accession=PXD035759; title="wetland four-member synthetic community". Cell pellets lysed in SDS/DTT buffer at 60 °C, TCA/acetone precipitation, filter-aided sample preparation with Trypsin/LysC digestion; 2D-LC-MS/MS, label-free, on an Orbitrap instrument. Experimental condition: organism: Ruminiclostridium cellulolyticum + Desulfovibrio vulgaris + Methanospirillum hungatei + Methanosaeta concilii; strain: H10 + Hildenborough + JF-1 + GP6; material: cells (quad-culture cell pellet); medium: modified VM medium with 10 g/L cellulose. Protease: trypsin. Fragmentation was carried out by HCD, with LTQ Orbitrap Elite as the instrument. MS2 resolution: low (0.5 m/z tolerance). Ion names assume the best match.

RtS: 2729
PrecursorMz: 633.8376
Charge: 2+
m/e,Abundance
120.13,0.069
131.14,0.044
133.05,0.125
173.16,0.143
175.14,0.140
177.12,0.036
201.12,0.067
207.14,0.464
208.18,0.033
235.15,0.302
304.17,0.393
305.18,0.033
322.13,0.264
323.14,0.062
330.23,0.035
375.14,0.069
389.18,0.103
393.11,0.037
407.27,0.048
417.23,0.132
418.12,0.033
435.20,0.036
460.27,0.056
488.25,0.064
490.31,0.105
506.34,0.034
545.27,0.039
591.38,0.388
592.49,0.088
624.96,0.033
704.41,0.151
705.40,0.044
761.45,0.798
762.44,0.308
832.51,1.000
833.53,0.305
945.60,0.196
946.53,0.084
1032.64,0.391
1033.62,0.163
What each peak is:
ion	m/z
y1+ +R	175.14
y4+ +SLD	490.31
y5+ +T	591.38
y6+ +I	704.41
y7+ +G	761.45
y8+ +A	832.51
y9+ +I	945.60
y10+ +S	1032.64
b2+ +SF	235.15
b3+ +S	322.13
b4+ +I	435.20
b5+ +A	506.34
b3-H2O+	304.17
b4-H2O+	417.23
b5-H2O+	488.25
b6-H2O+	545.27
a2+	207.14
a4+	407.27
precursor-H2O++	624.96
immonium F	120.13
b4-H2O+ isotope	418.12
y5+ isotope	592.49
y6+ isotope	705.40
y7+ isotope	762.44
y8+ isotope	833.53
y9+ isotope	946.53
y10+ isotope	1033.62
Proposed peptide: SFSIAGITSLDR
P(correct): 0.99
Alternatives: n/a
Molecular formula: C55H91N15O19
Precursor error: -0.7 ppm
Matched intensity: 88%
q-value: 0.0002
Protein's organism: Ruminiclostridium cellulolyticum
Order not shown by the fragments: S1-F2, S9-D11